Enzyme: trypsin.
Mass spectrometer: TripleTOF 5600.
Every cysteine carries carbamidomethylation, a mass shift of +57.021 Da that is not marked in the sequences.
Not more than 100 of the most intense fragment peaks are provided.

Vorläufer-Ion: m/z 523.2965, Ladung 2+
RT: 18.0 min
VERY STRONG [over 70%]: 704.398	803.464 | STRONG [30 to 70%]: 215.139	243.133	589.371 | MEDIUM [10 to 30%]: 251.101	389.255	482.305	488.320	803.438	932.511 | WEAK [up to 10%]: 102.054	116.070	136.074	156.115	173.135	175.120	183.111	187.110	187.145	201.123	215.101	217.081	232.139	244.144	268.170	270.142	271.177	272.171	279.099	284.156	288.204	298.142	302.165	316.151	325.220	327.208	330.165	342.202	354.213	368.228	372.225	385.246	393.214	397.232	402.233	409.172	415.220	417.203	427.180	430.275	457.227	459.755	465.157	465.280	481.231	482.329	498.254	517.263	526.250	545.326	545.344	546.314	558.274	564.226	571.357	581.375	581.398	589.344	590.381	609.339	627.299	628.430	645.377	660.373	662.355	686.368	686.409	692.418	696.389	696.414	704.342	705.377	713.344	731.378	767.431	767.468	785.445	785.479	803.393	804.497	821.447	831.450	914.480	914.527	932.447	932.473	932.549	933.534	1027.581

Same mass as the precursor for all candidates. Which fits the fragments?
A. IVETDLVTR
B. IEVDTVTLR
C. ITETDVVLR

The answer is B.

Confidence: secure, 99%
Assignments: [(175.120, "y1"), (288.204, "y2"), (389.255, "y3"), (488.320, "y4"), (589.371, "y5"), (704.398, "y6"), (803.464, "y7"), (402.233, "y7(2+)"), (932.511, "y8"), (243.133, "b2"), (342.202, "b3"), (457.227, "b4"), (558.274, "b5"), (271.177, "y2-NH3"), (372.225, "y3-NH3"), (571.357, "y5-H2O"), (686.368, "y6-H2O"), (785.445, "y7-H2O"), (914.480, "y8-H2O"), (215.139, "a2"), (183.111, "internal TV-H2O"), (187.110, "internal VD-CO"), (201.123, "internal TV"), (215.101, "internal VD"), (217.081, "internal DT"), (298.142, "internal VDT-H2O"), (316.151, "internal VDT"), (415.220, "internal VDTV"), (417.203, "internal DTVT"), (102.054, "imm(E)"), (590.381, "y5+i")]